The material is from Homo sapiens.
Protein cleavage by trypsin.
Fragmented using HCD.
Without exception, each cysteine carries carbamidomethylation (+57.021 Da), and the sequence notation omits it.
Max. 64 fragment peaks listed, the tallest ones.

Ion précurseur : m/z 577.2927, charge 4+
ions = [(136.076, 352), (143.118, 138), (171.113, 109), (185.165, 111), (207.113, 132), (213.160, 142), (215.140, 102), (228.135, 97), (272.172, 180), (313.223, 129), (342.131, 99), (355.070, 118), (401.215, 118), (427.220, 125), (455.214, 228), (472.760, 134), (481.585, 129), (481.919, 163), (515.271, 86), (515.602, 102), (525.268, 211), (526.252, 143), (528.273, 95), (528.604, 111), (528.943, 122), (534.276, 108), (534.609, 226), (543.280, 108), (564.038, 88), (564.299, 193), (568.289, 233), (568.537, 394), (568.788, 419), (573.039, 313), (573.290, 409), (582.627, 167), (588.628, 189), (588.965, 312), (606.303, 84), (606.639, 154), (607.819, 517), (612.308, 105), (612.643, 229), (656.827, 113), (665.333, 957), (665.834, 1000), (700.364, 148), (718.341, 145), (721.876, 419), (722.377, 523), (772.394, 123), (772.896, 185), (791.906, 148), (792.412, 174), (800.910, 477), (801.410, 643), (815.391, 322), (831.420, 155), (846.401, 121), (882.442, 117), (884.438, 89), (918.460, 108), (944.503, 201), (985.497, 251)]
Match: QTEIAYGTLDSGSTKEFFRR (strong)
Chemical formula: C101H156N28O34
Calculated mass: 2305.1339 Da
Precursor mass error: +3.4 ppm
Matched intensity: 64%
Bond coverage: 8 of 19
Observed mass: 2305.142 Da
Stretches of unproven order: Q1-I4, G12-R20
Peak assignments: 665.83 y11 2+ M+1; 665.33 y11 2+; 801.41 y14 2+ M+1; 722.38 y12 2+ M+1; 607.82 y10 2+; 800.91 y14 2+; 721.88 y12 2+; 573.29 precursor-NH3 4+ M+1; 136.08 imm(Y); 573.04 precursor-NH3 4+; 588.97 y15 3+ M+1; 612.64 y16 3+ M+1; 455.21 b4-NH3; 525.27 b5-H2O; 564.30 y9 2+; 588.63 y15 3+; 772.90 y13 2+ M+1; 792.41 y14-H2O 2+ M+1; 481.92 y12 3+ M+1; 791.91 y14-H2O 2+; 526.25 b5-NH3; 481.59 y12 3+; 772.39 y13 2+; 846.40 b8-H2O; 882.44 y15 2+; 656.83 y11-NH3 2+; 543.28 b5; 534.28 y14 3+; 612.31 y16 3+; 515.60 y13 3+ M+1; 342.13 b3-NH3; 515.27 y13 3+